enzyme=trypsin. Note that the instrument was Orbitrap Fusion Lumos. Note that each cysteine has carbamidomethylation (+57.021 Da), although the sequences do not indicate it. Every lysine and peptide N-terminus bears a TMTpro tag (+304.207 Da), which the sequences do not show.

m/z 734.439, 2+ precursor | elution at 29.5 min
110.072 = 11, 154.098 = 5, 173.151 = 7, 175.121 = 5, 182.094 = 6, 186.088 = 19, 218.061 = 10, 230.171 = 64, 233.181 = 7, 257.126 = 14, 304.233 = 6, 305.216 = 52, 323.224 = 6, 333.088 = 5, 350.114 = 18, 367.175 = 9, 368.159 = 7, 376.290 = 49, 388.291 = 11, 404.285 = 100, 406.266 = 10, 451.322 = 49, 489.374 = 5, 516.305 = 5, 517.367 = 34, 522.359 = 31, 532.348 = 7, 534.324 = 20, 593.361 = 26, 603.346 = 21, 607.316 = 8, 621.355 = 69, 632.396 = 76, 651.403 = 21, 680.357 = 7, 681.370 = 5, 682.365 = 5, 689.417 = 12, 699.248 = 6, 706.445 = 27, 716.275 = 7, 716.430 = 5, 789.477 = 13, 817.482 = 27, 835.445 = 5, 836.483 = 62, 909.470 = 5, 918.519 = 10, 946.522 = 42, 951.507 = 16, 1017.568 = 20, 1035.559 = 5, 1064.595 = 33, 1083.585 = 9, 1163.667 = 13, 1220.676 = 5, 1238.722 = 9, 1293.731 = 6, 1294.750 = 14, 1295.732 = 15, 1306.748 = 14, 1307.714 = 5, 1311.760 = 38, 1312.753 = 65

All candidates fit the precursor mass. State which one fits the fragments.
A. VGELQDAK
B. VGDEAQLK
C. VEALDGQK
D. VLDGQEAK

Answer: D

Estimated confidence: 99%
What each peak is: [(186.088, "int(GQ)"), (305.216, "whole tag"), (376.290, "a_1+"), (404.285, "b_1+"), (451.322, "y_1+"), (489.374, "a_2+"), (517.367, "b_2+"), (522.359, "y_2+"), (632.396, "b_3+"), (651.403, "y_3+"), (689.417, "b_4+"), (789.477, "a_5+"), (817.482, "b_5+"), (836.483, "y_5+"), (918.519, "a_6+"), (946.522, "b_6+"), (951.507, "y_6+"), (1064.595, "y_7+")]